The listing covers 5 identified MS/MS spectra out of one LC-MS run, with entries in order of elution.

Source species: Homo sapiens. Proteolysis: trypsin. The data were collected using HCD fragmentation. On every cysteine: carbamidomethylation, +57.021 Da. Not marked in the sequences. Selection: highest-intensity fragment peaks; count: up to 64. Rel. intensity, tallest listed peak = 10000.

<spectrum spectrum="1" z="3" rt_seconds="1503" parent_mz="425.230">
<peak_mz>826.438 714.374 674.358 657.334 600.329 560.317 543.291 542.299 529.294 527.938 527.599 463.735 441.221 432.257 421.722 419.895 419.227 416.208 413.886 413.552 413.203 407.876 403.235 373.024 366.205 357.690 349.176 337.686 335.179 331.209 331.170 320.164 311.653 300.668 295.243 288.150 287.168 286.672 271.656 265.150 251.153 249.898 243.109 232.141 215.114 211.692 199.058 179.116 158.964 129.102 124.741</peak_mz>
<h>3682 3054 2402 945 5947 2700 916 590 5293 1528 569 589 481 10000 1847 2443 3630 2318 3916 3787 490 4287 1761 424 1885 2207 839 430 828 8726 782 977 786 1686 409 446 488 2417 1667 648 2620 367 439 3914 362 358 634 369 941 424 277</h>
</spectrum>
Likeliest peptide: MRQLANQTVGR
Probability correct: 90%
Lower-ranked matches: nothing close
Residues whose order the peaks leave open: M1-R2, G10-R11
Explained peaks:
- 215.114: y2-NH3
- 232.141: y2
- 243.109: int. NQ
- 265.150: b4++
- 271.656: y5-H2O++
- 288.150: b2
- 300.668: b5++
- 331.209: y3
- 337.686: y6++
- 349.176: b6-NH3++
- 357.690: b6++
- 413.203: b7-NH3++
- 416.208: b3
- 419.227: precursor-H2O+++
- 421.722: b7++
- 432.257: y4
- 463.735: b8-NH3++
- 529.294: b4
- 543.291: y5-NH3
- 560.317: y5
- 600.329: b5
- 657.334: y6-NH3
- 674.358: y6
- 714.374: b6

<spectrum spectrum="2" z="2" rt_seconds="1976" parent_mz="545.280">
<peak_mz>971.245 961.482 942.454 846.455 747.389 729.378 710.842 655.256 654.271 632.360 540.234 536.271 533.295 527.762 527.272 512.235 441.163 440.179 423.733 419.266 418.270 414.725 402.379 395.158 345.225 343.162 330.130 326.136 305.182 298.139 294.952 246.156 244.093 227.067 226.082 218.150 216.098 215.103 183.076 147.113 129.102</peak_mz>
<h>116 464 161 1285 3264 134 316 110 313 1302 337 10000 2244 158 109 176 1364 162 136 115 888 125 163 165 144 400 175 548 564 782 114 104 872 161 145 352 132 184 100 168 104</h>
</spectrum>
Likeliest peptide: QDVDVDLSAK
Probability correct: 90%
Lower-ranked matches: nothing close
Residues whose order the peaks leave open: none
Explained peaks:
- 129.102: y1-H2O
- 147.113: y1
- 215.103: int. DV
- 216.098: a2
- 218.150: y2
- 226.082: b2-H2O
- 227.067: b2-NH3
- 244.093: b2
- 305.182: y3
- 326.136: b3-NH3
- 330.130: int. DVD
- 343.162: b3
- 414.725: y8-H2O++
- 418.270: y4
- 423.733: y8++
- 440.179: b4-H2O
- 441.163: b4-NH3
- 533.295: y5
- 536.271: precursor-H2O++
- 540.234: b5-NH3
- 632.360: y6
- 654.271: b6-H2O
- 655.256: b6-NH3
- 729.378: y7-H2O
- 747.389: y7
- 846.455: y8
- 961.482: y9

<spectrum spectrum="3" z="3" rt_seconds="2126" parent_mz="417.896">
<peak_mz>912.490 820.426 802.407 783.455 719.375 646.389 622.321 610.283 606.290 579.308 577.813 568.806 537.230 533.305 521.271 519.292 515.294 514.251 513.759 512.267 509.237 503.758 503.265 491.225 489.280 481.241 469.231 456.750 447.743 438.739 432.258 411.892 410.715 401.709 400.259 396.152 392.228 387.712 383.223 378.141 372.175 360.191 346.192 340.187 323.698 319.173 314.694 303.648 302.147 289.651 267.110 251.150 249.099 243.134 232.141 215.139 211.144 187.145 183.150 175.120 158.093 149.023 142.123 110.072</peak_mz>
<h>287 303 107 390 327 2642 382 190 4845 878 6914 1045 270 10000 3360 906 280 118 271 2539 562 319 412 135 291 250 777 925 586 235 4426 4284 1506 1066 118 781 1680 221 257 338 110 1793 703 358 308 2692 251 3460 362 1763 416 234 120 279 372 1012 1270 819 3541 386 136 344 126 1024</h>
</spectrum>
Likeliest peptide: PLEEHLTISGR
Probability correct: 99%
Lower-ranked matches: nothing close
Residues whose order the peaks leave open: none
Explained peaks:
- 110.072: H immonium
- 158.093: y1-NH3
- 175.120: y1
- 183.150: a2
- 187.145: int. LT-CO
- 211.144: b2
- 215.139: int. LT
- 232.141: y2
- 243.134: int. LE
- 249.099: int. EH-H2O
- 251.150: int. HL
- 267.110: int. EH
- 302.147: y3-NH3
- 303.648: b5++
- 314.694: y6-H2O++
- 319.173: y3
- 323.698: y6++
- 340.187: b3
- 360.191: b6++
- 372.175: int. LEE
- 378.141: int. EEH-H2O
- 383.223: y7-H2O++
- 392.228: y7++
- 396.152: int. EEH
- 401.709: b7-H2O++
- 410.715: b7++
- 411.892: precursor-H2O+++
- 432.258: y4
- 447.743: y8-H2O++
- 456.750: y8++
- 469.231: b4
- 481.241: int. EHLT
- 509.237: int. LEEH
- 512.267: y9-H2O++
- 515.294: y5-H2O
- 521.271: y9++
- 533.305: y5
- 568.806: y10-H2O++
- 577.813: y10++
- 606.290: b5
- 646.389: y6
- 719.375: b6
- 783.455: y7
- 802.407: b7-H2O
- 820.426: b7
- 912.490: y8

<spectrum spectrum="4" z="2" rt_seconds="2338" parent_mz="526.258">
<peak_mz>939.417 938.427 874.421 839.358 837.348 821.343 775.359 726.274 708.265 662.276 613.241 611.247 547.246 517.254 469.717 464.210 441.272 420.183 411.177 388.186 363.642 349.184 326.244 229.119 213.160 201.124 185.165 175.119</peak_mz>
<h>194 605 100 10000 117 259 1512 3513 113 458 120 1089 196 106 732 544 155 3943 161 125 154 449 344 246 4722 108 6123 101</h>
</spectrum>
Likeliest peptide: LVLDM[Oxidation]DSSR
Probability correct: 99%
Lower-ranked matches: nothing close
Residues whose order the peaks leave open: none
Explained peaks:
- 175.119: y1
- 185.165: a2
- 201.124: int. LD-CO
- 213.160: b2
- 229.119: int. LD
- 326.244: b3
- 349.184: y3
- 363.642: y6++
- 388.186: y7-CH4SO++
- 411.177: y7-H2O++
- 420.183: y7++
- 441.272: b4
- 464.210: y4
- 469.717: y8++
- 517.254: precursor-H2O++
- 547.246: y5-CH4SO
- 611.247: y5
- 662.276: y6-CH4SO
- 708.265: y6-H2O
- 726.274: y6
- 775.359: y7-CH4SO
- 821.343: y7-H2O
- 839.358: y7
- 938.427: y8

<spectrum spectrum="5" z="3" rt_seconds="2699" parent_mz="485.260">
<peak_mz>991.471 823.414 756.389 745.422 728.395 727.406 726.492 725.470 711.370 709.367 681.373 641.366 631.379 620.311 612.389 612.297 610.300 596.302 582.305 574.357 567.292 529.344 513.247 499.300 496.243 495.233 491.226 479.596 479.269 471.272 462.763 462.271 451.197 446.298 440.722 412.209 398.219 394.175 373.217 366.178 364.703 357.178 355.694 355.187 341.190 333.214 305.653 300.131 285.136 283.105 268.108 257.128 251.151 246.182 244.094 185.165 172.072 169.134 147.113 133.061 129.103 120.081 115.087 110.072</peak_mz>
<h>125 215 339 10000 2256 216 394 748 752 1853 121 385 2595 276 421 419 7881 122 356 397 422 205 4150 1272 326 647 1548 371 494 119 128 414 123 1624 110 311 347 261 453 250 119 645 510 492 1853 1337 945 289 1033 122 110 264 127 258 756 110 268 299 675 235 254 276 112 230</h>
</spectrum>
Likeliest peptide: FHLDPVNGQISVK
Probability correct: 90%
Lower-ranked matches: nothing close
Residues whose order the peaks leave open: F1-H2
Explained peaks:
- 110.072: H immonium
- 120.081: F immonium
- 129.103: y1-H2O
- 147.113: y1
- 172.072: int. NG
- 246.182: y2
- 251.151: int. HL
- 257.128: b4++
- 285.136: b2
- 300.131: int. NGQ
- 305.653: b5++
- 333.214: y3
- 355.187: b6++
- 364.703: y7-NH3++
- 366.178: int. HLD
- 373.217: y7++
- 398.219: b3
- 412.209: b7++
- 440.722: b8++
- 446.298: y4
- 462.271: y9-H2O++
- 462.763: y9-NH3++
- 471.272: y9++
- 495.233: b4-H2O
- 513.247: b4
- 574.357: y5
- 582.305: a5
- 610.300: b5
- 631.379: y6
- 681.373: a6
- 709.367: b6
- 727.406: y7-H2O
- 728.395: y7-NH3
- 745.422: y7
- 823.414: b7
- 991.471: b9-NH3